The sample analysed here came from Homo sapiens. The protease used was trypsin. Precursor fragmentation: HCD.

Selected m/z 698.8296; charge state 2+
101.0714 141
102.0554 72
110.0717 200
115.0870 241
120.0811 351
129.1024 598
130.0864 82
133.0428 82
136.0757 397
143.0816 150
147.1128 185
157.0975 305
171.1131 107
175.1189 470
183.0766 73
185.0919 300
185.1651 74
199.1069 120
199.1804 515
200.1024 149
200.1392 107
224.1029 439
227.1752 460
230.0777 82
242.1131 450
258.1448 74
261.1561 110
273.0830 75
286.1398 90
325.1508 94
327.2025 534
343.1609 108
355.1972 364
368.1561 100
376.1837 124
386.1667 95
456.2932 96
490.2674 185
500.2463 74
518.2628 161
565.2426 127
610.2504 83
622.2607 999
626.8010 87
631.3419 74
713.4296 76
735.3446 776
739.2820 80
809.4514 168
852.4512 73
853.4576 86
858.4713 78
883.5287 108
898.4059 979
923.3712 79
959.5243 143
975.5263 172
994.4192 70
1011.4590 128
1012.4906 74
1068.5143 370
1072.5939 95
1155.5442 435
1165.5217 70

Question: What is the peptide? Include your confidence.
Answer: [+43.0058]-TPSGLYLGTC[+57.0215]ER 99%

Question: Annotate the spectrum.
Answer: y1 = 175.12; y4 = 565.24; y5 = 622.26; y6 = 735.34; y7 = 898.41; y9 = 1068.51; y10 = 1155.54; y11^2 = 626.80; b2 = 242.11; b4 = 386.17; b2-18 = 224.10; b4-18 = 368.16; int(PS-28) = 157.10; int(GL) = 171.11; int(PS) = 185.09; int(SGL) = 258.14; int(PSGL) = 355.20; int(PSGLY) = 518.26; int(PSGLYL) = 631.34; immonium E = 102.06; immonium C(cam) = 133.04; immonium Y = 136.08

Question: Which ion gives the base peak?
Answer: The ion observed at m/z 622.2607 is y5. It represents the last 5 residues (GTCER), charge 1+.

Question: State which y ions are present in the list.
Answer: y1, y4, y5, y6, y7, y9, y10 and y11.

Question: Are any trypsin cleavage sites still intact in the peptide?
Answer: Zero missed sites.